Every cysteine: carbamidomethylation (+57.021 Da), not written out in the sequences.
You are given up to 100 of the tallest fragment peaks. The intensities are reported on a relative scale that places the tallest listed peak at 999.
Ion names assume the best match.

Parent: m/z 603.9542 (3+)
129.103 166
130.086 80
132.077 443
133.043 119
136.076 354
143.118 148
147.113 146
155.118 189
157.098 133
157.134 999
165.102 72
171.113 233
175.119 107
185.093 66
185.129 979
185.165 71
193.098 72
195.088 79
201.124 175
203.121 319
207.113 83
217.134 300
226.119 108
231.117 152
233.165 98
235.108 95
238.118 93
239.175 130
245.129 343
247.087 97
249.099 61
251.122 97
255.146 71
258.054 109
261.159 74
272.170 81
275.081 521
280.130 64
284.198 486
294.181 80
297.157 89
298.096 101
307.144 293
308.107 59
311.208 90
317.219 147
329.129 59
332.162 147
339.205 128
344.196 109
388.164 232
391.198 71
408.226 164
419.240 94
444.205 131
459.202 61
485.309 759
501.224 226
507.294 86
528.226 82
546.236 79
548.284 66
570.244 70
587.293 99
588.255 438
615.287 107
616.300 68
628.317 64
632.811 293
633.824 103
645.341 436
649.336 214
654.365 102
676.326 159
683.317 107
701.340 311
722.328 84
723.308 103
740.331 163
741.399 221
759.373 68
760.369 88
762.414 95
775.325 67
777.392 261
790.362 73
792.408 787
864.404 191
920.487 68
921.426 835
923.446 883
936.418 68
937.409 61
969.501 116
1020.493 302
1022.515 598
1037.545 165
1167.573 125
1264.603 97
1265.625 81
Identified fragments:
y1 +K: 147.11
y2 +C: 307.14
y3 +H: 444.21
y4 +G: 501.22
y5 +S: 588.26
y6 +L: 701.34
y7 +Y: 864.40
y8 +G: 921.43
y9 +V: 1020.49
y10 +F: 1167.57
y11 +P: 1264.60
y11²⁺: 632.81
y12²⁺ +S: 676.33
b2 +NC: 275.08
b3 +L: 388.16
b4 +A: 459.20
b5 +S: 546.24
b7 +PF: 790.36
y1-H2O: 129.10
y1-NH3: 130.09
y5-H2O: 570.24
b2-NH3: 258.05
b5-H2O: 528.23
a2: 247.09
int(SPF): 332.16
int(PFV): 344.20
immonium C(cam): 133.04
immonium Y: 136.08
Proposed peptide: NCLASPFVGYLSGHCK, probability 99%
Mods: only the fixed ones | Error: +3.8 ppm | Matched intensity: 30% | Cleavages seen: 14 of 15 | Precursor neutral mass: 1808.841 Da | Order taken from the database: N1-C2
Probable second peptide in the scan: QHGSSSVGVDISFVNFK/3 at m/z 603.31, with y2 294.18, y3 408.23, y4 507.29, y5 654.37, b8 740.33, y8 969.50

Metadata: The digestion used trypsin. MS2 fragmentation method: HCD.